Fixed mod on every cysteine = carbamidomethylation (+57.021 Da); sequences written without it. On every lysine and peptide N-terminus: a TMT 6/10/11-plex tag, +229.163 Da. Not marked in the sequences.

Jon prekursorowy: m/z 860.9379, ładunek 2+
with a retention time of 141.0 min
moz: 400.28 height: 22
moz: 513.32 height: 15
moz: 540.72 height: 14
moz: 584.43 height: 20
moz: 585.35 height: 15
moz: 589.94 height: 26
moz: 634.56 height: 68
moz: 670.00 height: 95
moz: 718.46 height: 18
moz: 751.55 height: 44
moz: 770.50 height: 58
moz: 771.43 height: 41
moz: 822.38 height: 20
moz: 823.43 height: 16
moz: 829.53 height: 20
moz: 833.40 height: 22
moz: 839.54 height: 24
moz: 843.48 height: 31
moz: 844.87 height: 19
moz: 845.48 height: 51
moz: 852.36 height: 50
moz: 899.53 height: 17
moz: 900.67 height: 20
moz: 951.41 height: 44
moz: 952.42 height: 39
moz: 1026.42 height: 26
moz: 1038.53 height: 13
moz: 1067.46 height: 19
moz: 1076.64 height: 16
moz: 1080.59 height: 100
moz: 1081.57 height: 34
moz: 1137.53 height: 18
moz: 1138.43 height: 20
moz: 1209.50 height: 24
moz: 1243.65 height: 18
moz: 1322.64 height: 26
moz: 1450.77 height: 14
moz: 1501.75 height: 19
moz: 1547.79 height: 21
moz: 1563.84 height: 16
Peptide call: GILAADESVGTMGN(deam)R (favoured)
Peak identities:
* 770.50 = b6
* 852.36 = prec-H2O²⁺
* 951.41 = y9
* 400.28 = b2
* 822.38 = y8
* 584.43 = b4
* 1137.53 = y11
* 1243.65 = b11
* 899.53 = b7
* 513.32 = b3

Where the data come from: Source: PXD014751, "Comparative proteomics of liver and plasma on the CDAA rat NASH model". Species of origin: Rattus norvegicus. Recorded for this sample: strain: Han Wistar (RjHan:WI); time: 12 weeks on diet; diet: CDAA and CSAA animals mixed in one TMT plex. Protein digestion was performed with trypsin. Instrument = Orbitrap Fusion Lumos; fragmentation = CID. Low-resolution MS/MS; allow 0.5 m/z on fragment masses.